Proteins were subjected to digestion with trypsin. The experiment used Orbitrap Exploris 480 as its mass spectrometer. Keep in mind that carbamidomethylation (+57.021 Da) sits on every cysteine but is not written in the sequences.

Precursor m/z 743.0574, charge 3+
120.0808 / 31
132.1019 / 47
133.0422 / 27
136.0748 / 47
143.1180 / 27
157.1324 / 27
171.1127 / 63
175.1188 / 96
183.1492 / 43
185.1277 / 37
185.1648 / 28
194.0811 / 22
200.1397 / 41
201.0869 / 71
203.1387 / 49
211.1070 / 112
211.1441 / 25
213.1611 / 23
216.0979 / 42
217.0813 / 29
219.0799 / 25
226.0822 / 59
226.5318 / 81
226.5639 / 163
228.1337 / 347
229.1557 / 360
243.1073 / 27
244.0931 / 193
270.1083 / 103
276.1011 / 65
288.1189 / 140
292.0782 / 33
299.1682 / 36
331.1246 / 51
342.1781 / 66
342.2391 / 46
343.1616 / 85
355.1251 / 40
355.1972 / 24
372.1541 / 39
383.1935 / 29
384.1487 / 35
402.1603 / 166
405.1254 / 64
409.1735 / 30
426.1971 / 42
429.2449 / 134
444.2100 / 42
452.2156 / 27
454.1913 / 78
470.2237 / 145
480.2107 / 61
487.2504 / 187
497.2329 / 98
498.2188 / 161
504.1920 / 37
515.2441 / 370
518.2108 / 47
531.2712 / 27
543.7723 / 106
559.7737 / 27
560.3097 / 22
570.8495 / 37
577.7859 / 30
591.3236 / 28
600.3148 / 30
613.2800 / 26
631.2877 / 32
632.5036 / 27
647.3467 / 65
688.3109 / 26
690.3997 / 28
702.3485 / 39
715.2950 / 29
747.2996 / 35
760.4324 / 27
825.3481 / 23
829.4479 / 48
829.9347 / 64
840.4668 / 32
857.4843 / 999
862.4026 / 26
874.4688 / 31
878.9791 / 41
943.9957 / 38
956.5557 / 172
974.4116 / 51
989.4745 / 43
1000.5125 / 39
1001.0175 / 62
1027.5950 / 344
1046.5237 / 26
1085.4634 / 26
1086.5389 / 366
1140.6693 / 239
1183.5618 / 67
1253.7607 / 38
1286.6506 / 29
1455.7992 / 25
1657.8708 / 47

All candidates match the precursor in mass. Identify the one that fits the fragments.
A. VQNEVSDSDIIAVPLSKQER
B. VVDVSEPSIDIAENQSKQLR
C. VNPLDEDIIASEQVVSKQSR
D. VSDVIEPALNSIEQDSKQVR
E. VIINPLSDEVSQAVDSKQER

Which one? A, VQNEVSDSDIIAVPLSKQER. b and y ions that find a matching peak: 19 for A, 1 for B, 1 for C, 1 for D and 4 for E.

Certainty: 0.99
Explained peaks: 175.1188 y1, 200.1397 a2, 211.1070 b2-NH3, 228.1337 b2, 342.1781 b3, 343.1616 internal-NEV, 372.1541 internal-QNE, 405.1254 internal-SDSD, 429.2449 y7 2+, 454.1913 b4-NH3, 560.3097 y4, 570.8495 y10 2+, 647.3467 y5, 760.4324 y6, 829.4479 y15 2+, 840.4668 y7-NH3, 857.4843 y7, 878.9791 y16 2+, 956.5557 y8, 974.4116 b9, 1000.5125 y18 2+, 1001.0175 y18 2+ isotope, 1027.5950 y9, 1140.6693 y10, 1183.5618 b11-NH3, 1253.7607 y11, 1455.7992 y13, 1657.8708 y15